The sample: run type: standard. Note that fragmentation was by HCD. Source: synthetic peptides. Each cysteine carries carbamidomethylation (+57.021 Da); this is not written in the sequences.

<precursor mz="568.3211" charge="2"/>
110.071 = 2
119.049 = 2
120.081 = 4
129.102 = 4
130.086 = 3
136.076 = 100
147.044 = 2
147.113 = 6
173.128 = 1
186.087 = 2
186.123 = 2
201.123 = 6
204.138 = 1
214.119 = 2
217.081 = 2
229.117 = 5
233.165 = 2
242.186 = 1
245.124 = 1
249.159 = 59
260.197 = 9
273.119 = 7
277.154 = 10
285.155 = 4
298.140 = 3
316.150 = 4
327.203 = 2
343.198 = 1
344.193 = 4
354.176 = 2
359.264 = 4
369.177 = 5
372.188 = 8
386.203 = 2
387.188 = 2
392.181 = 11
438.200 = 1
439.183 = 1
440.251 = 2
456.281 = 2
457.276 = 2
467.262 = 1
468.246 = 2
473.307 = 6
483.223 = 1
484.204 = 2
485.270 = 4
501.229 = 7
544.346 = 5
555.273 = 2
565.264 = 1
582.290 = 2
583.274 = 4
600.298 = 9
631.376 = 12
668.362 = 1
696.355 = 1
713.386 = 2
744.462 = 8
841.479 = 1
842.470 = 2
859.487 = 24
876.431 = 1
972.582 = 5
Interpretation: YLDLSANVLK [99%]
Elemental formula: C52H86N12O16
Monoisotopic mass: 1134.6285 Da
Explained intensity: 79%
Cleavages seen: 8 of 9
Neutral mass: 1134.628 Da
Residues the ladder does not order: Y1-L2
Fragment assignments: y1-H2O = 129.102, y1-NH3 = 130.086, imm. Y = 136.076, y1 = 147.113, internal LS-CO = 173.128, internal AN = 186.087, internal NV-CO = 186.123, internal LS = 201.123, internal NV = 214.119, internal LD = 229.117, y2-H2O = 242.186, a2 = 249.159, y2 = 260.197, internal SAN = 273.119, b2 = 277.154, internal ANV = 285.155, internal DLS-H2O = 298.140, internal DLS = 316.150, internal NVL = 327.203, y3 = 359.264, internal SANV = 372.188, internal LSAN = 386.203, internal DLSA = 387.188, b3 = 392.181, y4-NH3 = 456.281, y4 = 473.307, y5 = 544.346, y6 = 631.376, y7 = 744.462, y8-H2O = 841.479, y8 = 859.487